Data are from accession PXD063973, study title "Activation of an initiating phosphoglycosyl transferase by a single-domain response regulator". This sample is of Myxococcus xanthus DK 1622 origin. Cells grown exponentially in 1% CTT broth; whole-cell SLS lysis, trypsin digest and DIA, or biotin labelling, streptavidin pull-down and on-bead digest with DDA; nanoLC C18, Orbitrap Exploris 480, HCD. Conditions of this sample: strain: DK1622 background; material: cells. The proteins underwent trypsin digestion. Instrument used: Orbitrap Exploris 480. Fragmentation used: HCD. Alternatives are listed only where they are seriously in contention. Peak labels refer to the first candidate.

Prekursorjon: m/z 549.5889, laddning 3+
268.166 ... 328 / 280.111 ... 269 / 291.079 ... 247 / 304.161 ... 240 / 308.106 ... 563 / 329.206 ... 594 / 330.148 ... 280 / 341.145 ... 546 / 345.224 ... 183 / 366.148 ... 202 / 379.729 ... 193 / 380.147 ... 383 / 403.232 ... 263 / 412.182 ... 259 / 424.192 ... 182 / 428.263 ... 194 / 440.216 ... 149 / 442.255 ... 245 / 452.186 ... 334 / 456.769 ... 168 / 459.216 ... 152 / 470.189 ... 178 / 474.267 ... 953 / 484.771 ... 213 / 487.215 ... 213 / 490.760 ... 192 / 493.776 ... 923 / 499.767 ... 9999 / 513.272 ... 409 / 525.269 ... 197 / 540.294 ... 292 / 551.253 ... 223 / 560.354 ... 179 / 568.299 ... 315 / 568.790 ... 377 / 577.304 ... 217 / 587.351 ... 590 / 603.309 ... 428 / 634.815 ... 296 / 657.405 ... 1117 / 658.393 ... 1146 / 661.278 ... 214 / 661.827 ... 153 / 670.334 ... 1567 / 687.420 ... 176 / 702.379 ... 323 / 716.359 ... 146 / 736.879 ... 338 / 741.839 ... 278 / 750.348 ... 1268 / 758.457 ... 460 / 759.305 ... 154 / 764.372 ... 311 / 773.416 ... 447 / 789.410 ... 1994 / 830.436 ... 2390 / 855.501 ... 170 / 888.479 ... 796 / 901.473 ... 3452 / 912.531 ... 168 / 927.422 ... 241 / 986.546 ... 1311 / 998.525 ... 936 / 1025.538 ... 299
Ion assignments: 345.224 [y3+ +VAR], 474.267 [y4+ +E], 603.309 [y5+ +E], 702.379 [y6+ +V], 789.410 [y7+ +S], 888.479 [y8+ +V], 1025.538 [y9+ +H], 513.272 [y9++], 577.304 [y10++ +Q], 634.815 [y11++ +D], 670.334 [y12++ +A], 750.348 [y13++ +C(+57.02)], 308.106 [b2+ +FC(+57.02)], 380.147 [b6++], 568.299 [y10-H2O++], 568.790 [y10-NH3++], 661.827 [y12-NH3++], 741.839 [y13-NH3++], 280.111 [a2+], 452.186 [internal ADQH]
Call: FC(+57.02)ADQHVSVEEVAR (prob. 99%)
Modifications: carbamidomethylation on C2 | Elemental formula: C69H107N21O24S | Precursor mass error: -4.2 ppm | Intensity explained: 27% | Bonds covered: 11 of 13 | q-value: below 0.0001 | Source protein: histidine kinase (MXAN_6865, Q1CX91) | Organism: Myxococcus xanthus
Likely also present: VPAGDALAVER, charge 2, m/z 549.30; its peaks: 268.166 [b3+], 304.161 [y2+], 403.232 [y3+], 440.216 [b5+], 587.351 [y5+], 658.393 [y6+], 773.416 [y7+], 830.436 [y8+], 901.473 [y9+], 998.525 [y10+]